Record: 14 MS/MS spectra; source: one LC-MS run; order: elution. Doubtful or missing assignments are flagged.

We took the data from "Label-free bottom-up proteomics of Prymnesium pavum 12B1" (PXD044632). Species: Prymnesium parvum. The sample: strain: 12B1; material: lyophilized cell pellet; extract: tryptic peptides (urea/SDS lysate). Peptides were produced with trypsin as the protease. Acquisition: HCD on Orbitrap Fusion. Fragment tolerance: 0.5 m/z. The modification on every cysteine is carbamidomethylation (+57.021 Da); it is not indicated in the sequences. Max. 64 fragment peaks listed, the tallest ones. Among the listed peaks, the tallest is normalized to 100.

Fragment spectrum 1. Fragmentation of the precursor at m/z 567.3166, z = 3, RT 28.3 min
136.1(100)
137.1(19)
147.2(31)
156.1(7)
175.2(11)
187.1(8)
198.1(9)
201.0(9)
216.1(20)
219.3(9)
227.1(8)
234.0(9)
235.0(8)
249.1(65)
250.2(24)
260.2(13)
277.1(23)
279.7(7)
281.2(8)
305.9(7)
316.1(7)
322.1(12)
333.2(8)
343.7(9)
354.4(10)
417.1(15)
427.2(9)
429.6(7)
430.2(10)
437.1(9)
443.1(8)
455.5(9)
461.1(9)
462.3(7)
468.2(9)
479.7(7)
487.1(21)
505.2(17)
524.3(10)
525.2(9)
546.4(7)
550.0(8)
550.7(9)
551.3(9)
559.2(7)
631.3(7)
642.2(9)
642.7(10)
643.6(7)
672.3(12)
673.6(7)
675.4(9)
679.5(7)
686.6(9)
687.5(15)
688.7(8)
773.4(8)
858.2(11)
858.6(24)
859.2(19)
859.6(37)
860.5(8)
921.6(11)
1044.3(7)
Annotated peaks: nothing assigned
Potential peptides: not identified
Measured neutral mass: 1698.928 Da

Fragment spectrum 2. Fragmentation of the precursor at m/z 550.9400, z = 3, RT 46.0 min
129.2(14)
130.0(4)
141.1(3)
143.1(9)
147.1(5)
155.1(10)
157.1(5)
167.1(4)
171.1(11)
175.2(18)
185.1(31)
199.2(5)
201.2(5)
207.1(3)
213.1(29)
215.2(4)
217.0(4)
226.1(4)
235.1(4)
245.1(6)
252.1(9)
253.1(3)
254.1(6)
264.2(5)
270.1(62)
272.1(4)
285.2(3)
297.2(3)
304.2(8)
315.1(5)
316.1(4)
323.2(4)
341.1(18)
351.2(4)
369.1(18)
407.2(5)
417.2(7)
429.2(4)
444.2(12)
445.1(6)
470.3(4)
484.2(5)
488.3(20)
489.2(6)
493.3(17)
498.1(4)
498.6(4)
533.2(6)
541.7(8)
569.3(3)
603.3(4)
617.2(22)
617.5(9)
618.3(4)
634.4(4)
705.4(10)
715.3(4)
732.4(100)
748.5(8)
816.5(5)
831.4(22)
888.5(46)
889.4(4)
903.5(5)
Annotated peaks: nothing assigned
Potential peptides: unidentified
Measured neutral mass: 1649.798 Da

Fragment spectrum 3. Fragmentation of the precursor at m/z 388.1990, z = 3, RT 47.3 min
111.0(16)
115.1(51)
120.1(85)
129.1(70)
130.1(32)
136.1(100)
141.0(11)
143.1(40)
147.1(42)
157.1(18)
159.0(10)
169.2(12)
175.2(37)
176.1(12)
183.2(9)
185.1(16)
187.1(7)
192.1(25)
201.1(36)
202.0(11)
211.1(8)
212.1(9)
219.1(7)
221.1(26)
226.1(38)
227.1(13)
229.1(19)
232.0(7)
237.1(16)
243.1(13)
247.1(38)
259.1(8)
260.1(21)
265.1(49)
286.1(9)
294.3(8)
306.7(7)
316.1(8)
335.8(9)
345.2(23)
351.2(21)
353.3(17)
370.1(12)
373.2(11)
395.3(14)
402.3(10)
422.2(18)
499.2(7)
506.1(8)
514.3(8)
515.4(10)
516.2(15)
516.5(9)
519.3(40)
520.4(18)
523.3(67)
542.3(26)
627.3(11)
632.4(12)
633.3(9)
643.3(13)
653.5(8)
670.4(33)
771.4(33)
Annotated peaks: y(1) at 175.2 | y(4) at 523.3 | y(5) at 670.4 | y(5)^2+ at 335.8 | y(6) at 771.4 | b(2) at 229.1 | b(4)^2+ at 247.1 | y(1)-H2O at 157.1 | b(2)-H2O at 211.1 | a(2) at 201.1 | imm F at 120.1 | imm Y at 136.1
Potential peptides:
1) VEYTFGYKR, 85%
Mass error: -5.7 ppm; Intensity explained: 34%; Bonds covered: 5 of 8; Measured neutral mass: 1161.575 Da

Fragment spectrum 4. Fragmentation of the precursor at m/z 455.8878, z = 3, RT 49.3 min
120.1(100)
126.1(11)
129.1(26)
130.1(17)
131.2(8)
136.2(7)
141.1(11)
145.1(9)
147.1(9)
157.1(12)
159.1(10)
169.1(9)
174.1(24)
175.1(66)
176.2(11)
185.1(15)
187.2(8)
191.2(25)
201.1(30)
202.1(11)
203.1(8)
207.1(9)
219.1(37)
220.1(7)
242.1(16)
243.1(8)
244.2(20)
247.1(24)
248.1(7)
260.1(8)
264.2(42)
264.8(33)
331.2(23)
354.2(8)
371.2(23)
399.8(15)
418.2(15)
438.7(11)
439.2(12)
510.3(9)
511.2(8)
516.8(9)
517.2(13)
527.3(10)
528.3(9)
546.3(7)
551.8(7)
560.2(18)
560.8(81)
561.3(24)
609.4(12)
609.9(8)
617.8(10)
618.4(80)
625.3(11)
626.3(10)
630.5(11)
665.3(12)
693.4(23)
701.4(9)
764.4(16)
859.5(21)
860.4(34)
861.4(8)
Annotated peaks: y(1) at 175.1 | y(2) at 331.2 | b(2) at 201.1 | b(7) at 693.4 | a(3) at 260.1 | y(8)^2+ or b(9)^2+ at 439.2
Potential peptides:
1) ISSNSM[+15.9949]GSPSARR, 35%
2) MAGWRVRCSSR, 20%
Measured neutral mass: 1364.642 Da

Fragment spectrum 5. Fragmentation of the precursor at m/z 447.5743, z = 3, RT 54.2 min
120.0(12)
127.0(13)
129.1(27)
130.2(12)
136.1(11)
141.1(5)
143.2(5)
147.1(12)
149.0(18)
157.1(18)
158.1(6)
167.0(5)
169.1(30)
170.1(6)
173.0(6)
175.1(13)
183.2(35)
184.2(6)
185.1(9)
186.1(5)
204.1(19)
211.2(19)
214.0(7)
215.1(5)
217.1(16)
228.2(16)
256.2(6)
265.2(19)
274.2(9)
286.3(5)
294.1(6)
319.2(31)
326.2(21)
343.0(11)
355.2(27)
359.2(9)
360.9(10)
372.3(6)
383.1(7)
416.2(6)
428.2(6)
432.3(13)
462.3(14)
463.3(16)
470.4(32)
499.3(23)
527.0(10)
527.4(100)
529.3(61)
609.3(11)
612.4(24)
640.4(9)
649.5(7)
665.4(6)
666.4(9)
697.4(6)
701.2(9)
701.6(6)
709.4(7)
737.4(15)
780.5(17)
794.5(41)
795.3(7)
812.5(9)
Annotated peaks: y(1) at 175.1 | y(4) at 432.3 | y(5)^2+ at 274.2 | y(7)^2+ at 359.2 | b(5) at 428.2 | b(8) at 737.4 | b(9) at 794.5 | y(1)-H2O at 157.1 | y(5)-H2O at 529.3 | b(2)-H2O at 183.2 | a(3) at 286.3 | b(6) or b(12)^2+ at 527.4 | b(9) iso1 at 795.3
Potential peptides:
1) EALGGVPIGDSGLR, 70%
Measured neutral mass: 1339.701 Da

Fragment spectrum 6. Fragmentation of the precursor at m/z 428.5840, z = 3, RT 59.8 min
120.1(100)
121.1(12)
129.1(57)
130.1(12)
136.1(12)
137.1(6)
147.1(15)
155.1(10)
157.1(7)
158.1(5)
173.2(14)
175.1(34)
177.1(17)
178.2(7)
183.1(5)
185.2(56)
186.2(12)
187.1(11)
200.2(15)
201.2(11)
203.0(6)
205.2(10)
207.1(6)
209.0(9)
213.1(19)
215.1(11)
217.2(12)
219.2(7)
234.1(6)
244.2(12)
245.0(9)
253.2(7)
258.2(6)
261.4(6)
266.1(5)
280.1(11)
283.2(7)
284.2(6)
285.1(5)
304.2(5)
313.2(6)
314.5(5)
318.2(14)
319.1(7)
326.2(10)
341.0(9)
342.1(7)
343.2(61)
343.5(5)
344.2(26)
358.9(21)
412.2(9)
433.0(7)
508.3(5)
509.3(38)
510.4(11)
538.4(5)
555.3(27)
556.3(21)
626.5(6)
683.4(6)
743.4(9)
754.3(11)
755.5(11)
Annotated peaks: nothing assigned
Potential peptides: unidentified
Measured neutral mass: 1282.730 Da

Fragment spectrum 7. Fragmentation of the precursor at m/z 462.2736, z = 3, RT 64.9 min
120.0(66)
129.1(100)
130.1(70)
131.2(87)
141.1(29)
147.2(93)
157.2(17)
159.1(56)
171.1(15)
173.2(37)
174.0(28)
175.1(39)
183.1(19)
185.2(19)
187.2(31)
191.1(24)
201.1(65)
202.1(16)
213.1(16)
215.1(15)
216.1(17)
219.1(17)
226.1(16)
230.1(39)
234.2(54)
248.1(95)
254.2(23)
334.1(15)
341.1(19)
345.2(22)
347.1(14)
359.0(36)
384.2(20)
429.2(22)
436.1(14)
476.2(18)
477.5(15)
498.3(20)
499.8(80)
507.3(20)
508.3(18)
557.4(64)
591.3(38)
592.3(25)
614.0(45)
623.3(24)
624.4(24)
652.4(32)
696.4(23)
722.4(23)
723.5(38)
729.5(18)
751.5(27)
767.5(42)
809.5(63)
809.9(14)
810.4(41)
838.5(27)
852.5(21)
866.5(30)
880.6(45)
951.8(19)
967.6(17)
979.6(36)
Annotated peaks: y(1) at 147.2 | y(2) at 248.1 | y(3) at 347.1 | y(7) at 729.5 | y(9)^2+ at 499.8 | y(10)^2+ at 557.4 | y(11)^2+ at 614.0 | b(2) at 159.1 | b(9) at 967.6 | y(1)-H2O at 129.1 | b(2)-H2O at 141.1 | b(3)-H2O at 254.2 | a(2) at 131.2
Potential peptides:
1) GTLDIRPTIAVTK, 95%
Mass error: -6.9 ppm; Intensity explained: 33%; Bonds covered: 8 of 12; Measured neutral mass: 1383.799 Da

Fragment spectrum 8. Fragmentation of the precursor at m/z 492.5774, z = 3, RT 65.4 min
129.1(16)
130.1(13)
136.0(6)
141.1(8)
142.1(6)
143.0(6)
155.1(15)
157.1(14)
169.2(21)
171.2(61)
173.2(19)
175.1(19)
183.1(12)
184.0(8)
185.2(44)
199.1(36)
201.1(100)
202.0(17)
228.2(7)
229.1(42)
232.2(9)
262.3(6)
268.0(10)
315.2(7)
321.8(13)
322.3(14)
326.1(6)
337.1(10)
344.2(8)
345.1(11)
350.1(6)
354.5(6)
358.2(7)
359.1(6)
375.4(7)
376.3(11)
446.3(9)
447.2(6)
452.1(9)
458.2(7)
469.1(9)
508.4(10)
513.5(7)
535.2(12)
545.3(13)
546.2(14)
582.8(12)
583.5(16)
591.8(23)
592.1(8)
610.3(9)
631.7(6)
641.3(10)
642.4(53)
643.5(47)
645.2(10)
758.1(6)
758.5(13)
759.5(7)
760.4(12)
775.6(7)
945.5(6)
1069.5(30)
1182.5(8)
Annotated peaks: nothing assigned
Potential peptides: no reliable match
Measured neutral mass: 1474.710 Da

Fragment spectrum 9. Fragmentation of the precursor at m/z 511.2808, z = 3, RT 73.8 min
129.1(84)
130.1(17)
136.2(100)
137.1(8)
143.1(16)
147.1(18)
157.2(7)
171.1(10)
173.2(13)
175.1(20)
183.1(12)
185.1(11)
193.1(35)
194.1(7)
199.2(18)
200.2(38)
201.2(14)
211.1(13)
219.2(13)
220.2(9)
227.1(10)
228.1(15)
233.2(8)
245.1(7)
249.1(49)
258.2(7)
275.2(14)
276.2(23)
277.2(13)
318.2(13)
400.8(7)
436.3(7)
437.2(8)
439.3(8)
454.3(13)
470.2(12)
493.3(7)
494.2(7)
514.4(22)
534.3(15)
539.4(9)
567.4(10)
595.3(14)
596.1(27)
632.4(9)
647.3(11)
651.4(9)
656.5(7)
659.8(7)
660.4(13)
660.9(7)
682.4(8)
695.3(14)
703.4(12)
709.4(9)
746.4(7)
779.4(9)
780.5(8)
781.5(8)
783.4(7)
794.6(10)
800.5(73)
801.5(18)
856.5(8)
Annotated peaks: nothing assigned
Potential peptides: unassigned
Measured neutral mass: 1530.821 Da

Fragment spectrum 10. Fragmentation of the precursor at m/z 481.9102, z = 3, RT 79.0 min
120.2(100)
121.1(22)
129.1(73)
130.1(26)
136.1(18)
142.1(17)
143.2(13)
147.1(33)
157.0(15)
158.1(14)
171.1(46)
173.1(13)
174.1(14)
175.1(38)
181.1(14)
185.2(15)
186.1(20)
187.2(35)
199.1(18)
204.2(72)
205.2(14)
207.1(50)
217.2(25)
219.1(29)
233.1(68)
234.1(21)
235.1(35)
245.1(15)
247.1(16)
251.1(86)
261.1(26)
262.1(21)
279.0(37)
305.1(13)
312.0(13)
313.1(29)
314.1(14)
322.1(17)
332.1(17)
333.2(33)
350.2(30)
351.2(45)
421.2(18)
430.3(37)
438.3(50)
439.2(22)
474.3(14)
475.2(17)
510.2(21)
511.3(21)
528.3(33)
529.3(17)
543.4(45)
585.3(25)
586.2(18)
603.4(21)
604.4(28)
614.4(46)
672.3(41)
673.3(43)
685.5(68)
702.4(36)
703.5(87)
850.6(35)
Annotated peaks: y(1) at 147.1 | y(2) at 204.2 | y(3) at 351.2 | y(4) at 438.3 | y(5) at 585.3 | y(6) at 672.3 | b(5) at 528.3 | b(8)^2+ at 430.3 | y(1)-H2O at 129.1 | y(2)-H2O at 186.1 | y(3)-H2O at 333.2 | a(2) at 174.1 | b(6)^2+ or b(3)-NH3 at 313.1 | y(4)-NH3 or b(8)-H2O^2+ at 421.2 | imm F at 120.2
Potential peptides:
1) NSKPTPFSFSFGK, 99%
Mass error: -7.4 ppm; Intensity explained: 31%; Bonds covered: 7 of 12; Measured neutral mass: 1442.709 Da

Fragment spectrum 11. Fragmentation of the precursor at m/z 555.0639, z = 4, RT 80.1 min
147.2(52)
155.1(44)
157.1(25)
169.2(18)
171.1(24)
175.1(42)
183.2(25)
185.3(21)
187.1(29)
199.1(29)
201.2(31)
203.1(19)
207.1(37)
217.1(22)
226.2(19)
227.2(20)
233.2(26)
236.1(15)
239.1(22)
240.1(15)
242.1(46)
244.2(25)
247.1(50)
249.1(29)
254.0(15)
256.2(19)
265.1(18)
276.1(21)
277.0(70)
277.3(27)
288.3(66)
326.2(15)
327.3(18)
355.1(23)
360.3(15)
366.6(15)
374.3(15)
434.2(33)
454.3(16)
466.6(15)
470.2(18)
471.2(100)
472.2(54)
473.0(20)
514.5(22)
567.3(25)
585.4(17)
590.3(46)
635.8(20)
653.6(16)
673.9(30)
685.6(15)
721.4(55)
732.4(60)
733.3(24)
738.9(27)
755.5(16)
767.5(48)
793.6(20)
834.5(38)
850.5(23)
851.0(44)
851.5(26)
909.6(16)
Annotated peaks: nothing assigned
Potential peptides: none found
Measured neutral mass: 2216.226 Da

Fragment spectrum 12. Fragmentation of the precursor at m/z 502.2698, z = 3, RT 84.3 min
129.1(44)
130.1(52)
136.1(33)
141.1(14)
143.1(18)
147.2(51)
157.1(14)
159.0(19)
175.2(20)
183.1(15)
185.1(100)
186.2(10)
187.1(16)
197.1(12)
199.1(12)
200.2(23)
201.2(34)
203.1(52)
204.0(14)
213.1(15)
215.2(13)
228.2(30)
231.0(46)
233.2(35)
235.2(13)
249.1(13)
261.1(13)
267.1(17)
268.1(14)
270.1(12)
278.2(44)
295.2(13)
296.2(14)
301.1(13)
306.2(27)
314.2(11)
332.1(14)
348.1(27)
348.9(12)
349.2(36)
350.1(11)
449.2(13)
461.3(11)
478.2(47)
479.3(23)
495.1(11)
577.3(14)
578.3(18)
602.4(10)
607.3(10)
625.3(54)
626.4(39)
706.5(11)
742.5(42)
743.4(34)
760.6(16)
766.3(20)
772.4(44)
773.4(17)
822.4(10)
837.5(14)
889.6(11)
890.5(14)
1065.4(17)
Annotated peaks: y(1) at 147.2 | y(4) at 449.2 | y(5) at 578.3 | y(7) at 766.3 | y(8) at 837.5 | y(10) at 1065.4 | b(2) at 228.2 | y(1)-H2O at 129.1 | a(2) at 200.2
Potential peptides:
1) LNLVDLAGMESSKK, 90%
Mass error: -6.0 ppm; Intensity explained: 15%; Bonds covered: 7 of 13; Measured neutral mass: 1503.788 Da

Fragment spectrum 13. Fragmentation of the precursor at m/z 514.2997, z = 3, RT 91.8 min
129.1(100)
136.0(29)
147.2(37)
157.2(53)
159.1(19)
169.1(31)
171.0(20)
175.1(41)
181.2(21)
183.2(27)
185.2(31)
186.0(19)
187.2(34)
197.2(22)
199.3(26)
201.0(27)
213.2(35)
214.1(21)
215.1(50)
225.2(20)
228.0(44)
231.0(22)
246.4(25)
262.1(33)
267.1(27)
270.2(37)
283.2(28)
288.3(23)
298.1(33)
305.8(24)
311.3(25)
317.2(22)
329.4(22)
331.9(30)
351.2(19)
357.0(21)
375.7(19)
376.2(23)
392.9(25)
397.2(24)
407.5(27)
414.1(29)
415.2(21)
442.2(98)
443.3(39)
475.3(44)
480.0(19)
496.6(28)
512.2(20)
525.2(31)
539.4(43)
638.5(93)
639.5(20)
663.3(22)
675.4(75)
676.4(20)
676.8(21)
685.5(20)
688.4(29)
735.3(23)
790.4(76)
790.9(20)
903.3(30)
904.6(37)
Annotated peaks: y(1) at 147.2 | y(2) at 262.1 | y(3)^2+ at 181.2 | y(4) at 475.3 | y(6) at 675.4 | y(7) at 790.4 | y(12)^2+ at 663.3 | b(4) at 442.2 | b(5) at 539.4 | b(5)^2+ at 270.2 | b(6) at 638.5 | y(1)-H2O at 129.1 | b(3)-H2O at 311.3 | b(4) iso1 at 443.3 | b(6) iso1 at 639.5 | y(6) iso1 at 676.4
Potential peptides:
1) KSLLPVLDSINVDK, 99%
Mass error: -6.4 ppm; Intensity explained: 38%; Bonds covered: 10 of 13; Measured neutral mass: 1539.877 Da

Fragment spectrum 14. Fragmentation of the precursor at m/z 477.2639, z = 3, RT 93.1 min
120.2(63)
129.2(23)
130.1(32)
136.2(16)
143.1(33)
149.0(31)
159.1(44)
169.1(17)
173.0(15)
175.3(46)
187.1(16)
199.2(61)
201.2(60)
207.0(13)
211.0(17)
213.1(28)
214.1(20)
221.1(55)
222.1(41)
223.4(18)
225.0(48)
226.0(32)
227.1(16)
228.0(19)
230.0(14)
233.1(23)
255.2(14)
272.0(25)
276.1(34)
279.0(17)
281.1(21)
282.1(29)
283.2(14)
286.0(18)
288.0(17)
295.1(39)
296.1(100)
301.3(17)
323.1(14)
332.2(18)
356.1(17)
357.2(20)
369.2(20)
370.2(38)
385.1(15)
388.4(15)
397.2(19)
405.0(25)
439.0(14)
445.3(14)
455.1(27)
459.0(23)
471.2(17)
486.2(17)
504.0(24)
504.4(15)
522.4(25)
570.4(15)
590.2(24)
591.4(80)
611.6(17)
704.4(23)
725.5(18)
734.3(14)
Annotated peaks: y(1) at 175.3 | y(2) at 276.1 | y(3) at 405.0 | y(5) at 591.4 | y(5)^2+ at 296.1 | y(6) at 704.4 | b(3) at 228.0 | b(8) at 725.5 | y(4)-H2O at 486.2 | b(4)-H2O at 323.1 | a(2) at 143.1 | prec-H2O^3+ at 471.2
Potential peptides:
1) LGGIPMGVISVETR as its M+1 isotope, 35%
2) IVELDRLAAMGGGK, 10%
Measured neutral mass: 1428.770 Da (M+1 peak)